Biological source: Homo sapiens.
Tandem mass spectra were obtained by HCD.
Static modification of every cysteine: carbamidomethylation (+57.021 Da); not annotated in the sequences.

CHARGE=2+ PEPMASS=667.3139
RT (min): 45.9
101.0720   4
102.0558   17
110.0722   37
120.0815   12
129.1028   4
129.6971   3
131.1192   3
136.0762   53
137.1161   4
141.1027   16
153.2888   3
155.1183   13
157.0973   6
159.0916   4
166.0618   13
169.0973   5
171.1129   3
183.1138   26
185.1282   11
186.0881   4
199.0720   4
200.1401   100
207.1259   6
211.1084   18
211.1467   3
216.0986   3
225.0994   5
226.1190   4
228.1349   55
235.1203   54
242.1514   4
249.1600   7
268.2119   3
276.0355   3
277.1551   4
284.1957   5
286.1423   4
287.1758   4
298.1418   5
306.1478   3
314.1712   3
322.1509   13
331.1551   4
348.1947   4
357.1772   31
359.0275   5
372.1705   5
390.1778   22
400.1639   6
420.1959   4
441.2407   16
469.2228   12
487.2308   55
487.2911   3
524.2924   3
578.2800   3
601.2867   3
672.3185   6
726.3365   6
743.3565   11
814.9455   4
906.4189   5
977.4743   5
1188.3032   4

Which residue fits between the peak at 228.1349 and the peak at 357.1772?
Gap of 129.0423 observed, consistent with residue mass 129.0426 for glutamate (E).

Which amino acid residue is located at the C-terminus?
Phenylalanine, written F.

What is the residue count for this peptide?
Peptide length = 12 residues.

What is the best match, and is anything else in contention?
NLEAYAANPHSF, probability 0.99

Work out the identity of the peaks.
102.06 = imm E | 110.07 = imm H | 120.08 = imm F | 136.08 = imm Y | 186.09 = internal AN | 200.14 = a2 | 207.13 = internal PH-CO | 211.11 = b2-NH3 | 225.10 = internal HS | 228.13 = b2 | 235.12 = internal PH | 306.15 = internal AYA | 314.17 = internal LEA | 322.15 = internal PHS | 357.18 = b3 | 372.17 = y7++ | 390.18 = y3 | 469.22 = y4-H2O | 487.23 = y4 | 601.29 = y11-H2O++ | 672.32 = y6 | 743.36 = y7 | 906.42 = y8